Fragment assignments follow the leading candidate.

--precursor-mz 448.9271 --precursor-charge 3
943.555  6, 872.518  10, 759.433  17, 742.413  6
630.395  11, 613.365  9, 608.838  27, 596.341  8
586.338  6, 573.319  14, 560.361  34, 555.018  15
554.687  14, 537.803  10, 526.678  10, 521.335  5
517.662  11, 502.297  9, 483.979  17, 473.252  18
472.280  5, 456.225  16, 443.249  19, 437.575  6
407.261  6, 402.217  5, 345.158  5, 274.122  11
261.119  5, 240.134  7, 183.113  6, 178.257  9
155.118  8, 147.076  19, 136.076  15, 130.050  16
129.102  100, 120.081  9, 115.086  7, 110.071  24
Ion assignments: 147.076: y1 +Q, 261.119: y2 +N, 502.297: y4 +KL, 630.395: y5 +K, 759.433: y6 +E, 872.518: y7 +L, 943.555: y8 +A, 472.280: y8^2, 537.803: y9^2 +M, 573.319: y10^2 +A, 608.838: y11^2 +A, 402.217: b4, 473.252: b5 +A, 586.338: b6 +L, 130.050: y1-NH3, 613.365: y5-NH3, 742.413: y6-NH3, 183.113: b2-NH3, 456.225: b5-NH3, 443.249: p-NH3^3, 274.122: internal AAM, 345.158: internal AAMA
Rank 1: KAAMALEKKLNQ
Confidence: 99%
Modified residues: none
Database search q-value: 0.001
Stretches of unproven order: K9-L10

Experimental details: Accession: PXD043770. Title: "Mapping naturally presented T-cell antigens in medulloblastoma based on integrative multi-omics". The sample originates from Homo sapiens. Experimental condition: material: brain tumor tissue; clinical group: medulloblastoma; extract: HLA class II immunoprecipitation (Tü39 and L243). Undigested sample; no protease applied. Instrument: Orbitrap Fusion Lumos (fragmentation by HCD).